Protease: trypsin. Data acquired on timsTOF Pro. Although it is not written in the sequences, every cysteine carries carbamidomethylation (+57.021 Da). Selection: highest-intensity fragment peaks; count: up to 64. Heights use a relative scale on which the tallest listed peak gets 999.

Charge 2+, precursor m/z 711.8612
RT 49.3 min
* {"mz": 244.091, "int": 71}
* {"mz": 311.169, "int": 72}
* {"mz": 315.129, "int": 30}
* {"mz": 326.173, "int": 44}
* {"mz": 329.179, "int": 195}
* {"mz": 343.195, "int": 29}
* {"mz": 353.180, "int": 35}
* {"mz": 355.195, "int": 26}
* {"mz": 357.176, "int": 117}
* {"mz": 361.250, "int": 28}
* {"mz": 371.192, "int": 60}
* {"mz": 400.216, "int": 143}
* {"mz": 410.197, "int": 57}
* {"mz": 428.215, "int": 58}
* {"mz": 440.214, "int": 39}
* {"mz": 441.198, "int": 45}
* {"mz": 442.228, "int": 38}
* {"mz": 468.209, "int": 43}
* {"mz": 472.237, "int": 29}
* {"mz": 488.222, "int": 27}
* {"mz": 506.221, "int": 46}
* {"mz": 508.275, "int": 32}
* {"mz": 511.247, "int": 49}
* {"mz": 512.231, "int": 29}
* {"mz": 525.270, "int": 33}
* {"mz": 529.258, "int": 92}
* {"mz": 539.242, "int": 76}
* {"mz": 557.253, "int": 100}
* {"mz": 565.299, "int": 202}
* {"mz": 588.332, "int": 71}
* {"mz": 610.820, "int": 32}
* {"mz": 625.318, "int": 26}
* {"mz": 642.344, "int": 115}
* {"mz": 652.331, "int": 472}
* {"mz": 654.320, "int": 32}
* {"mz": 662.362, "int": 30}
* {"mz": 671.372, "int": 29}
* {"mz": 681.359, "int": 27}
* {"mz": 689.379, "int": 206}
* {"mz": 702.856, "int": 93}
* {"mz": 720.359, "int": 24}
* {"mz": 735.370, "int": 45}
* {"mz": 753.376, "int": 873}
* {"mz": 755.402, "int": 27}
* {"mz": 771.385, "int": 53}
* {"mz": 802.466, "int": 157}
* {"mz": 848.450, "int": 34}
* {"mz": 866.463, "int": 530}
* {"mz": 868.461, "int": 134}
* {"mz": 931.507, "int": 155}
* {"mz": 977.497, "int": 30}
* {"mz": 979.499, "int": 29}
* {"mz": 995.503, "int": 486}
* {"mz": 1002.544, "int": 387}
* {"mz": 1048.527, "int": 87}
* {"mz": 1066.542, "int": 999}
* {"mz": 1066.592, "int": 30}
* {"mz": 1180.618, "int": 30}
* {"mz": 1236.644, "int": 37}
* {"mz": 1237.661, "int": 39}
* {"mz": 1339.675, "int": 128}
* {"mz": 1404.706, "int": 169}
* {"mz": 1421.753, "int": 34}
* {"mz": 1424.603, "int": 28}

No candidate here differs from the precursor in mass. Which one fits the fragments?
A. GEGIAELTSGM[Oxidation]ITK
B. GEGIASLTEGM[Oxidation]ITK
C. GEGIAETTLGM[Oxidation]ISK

Candidate A.

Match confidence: very high
What each peak is: 1066.542 [y10]; 753.376 [y7]; 866.463 [y8]; 995.503 [y9]; 652.331 [y6]; 1002.544 [y10-64]; 689.379 [y7-64]; 565.299 [y5]; 329.179 [a4]; 802.466 [y8-64]; 931.507 [y9-64]; 400.216 [a5]; 357.176 [b4]; 557.253 [b6]; 702.856 [precursor-18^2+]; 529.258 [a6]; 1048.527 [y10-18]; 539.242 [b6-18]; 244.091 [b3]; 588.332 [y6-64]; 371.192 [EGIA internal]; 428.215 [b5]; 410.197 [b5-18]; 771.385 [b8]; 735.370 [y7-18]; 1236.644 [y12]; 848.450 [y8-18]; 508.275 [y4]; 977.497 [y9-18]